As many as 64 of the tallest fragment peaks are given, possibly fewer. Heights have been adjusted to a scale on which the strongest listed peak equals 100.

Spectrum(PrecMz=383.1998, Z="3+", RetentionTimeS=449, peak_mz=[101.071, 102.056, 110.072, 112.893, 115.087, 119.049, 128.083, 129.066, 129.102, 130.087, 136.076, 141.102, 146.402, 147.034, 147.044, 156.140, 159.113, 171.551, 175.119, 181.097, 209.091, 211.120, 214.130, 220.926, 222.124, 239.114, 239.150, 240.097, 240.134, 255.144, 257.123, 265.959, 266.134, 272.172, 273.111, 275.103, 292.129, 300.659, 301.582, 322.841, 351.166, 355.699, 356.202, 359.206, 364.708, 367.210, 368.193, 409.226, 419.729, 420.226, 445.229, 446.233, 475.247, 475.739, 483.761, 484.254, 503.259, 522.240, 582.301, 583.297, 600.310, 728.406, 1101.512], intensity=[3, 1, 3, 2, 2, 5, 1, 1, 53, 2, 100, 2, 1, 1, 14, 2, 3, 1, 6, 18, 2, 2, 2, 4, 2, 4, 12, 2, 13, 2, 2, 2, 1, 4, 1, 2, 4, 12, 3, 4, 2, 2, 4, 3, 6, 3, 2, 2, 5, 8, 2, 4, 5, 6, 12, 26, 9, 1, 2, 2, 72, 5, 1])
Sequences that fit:
  YQQKPGSSPR: 99%
Elemental formula: C49H78N16O16
Monoisotopic mass: 1146.5782 Da
Mass error: -0.5 ppm
Explained intensity: 60%
Bond coverage: 8 of 9
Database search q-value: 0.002
Peptide ends: one end was not made by the enzyme
Identified fragments:
immonium Y: 136.076
y6: 600.310
y9-NH3++: 484.254
y9-H2O++: 483.761
y6++: 300.659
y5: 503.259
y8-NH3++: 420.226
y1: 175.119
y7++: 364.708
y7: 728.406
y8-H2O++: 419.729
b2: 292.129
y4: 446.233
y2: 272.172
y3: 359.206
immonium Q: 101.071
y6-H2O: 582.301
b2-NH3: 275.103
y2-NH3: 255.144
QQ internal: 257.123
y7-H2O++: 355.699
b4-NH3++: 266.134

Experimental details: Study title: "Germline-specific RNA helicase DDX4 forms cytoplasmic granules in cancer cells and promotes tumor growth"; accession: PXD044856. Organism: Homo sapiens. Recorded for this sample: treatment: control IgG immunoprecipitation; extract: immunoprecipitate. The proteins were cleaved with trypsin. For these measurements the instrument was LTQ Orbitrap Elite and fragmentation was done by HCD.